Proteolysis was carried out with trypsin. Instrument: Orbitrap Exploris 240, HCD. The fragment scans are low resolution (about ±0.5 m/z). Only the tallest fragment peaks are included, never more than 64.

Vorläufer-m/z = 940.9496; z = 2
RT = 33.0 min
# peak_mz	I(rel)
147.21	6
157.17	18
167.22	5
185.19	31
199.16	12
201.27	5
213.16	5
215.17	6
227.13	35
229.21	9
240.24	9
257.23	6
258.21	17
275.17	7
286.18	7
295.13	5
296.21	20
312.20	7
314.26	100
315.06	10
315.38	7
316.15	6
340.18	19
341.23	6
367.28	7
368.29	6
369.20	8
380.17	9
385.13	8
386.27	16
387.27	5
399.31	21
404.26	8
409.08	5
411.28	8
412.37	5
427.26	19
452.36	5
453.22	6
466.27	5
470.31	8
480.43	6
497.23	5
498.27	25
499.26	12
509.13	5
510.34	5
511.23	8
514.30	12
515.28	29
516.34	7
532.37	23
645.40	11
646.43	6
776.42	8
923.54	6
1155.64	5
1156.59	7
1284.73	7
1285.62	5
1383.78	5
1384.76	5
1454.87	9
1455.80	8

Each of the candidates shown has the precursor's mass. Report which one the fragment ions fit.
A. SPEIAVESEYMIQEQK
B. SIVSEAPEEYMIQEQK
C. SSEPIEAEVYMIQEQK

A, sequence SPEIAVESEYMIQEQK. Matches among the b and y ions: 14 for A, 9 for B and 7 for C.

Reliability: secure
Ion assignments:
147.21  y1
157.17  a2
167.22  b2-H2O
185.19  b2
257.23  y2-H2O
258.21  y2-NH3
275.17  y2
286.18  a3
296.21  b3-H2O
314.26  b3
386.27  y3-H2O
399.31  a4
404.26  y3
427.26  b4
470.31  a5
480.43  b5-H2O
498.27  b5
514.30  y4-H2O
515.28  y4-NH3
516.34  y4-NH3 13C
532.37  y4
645.40  y5
646.43  y5 13C
776.42  y6
1155.64  y9
1284.73  y10
1285.62  y10 13C
1383.78  y11
1384.76  y11 13C
1454.87  y12
1455.80  y12 13C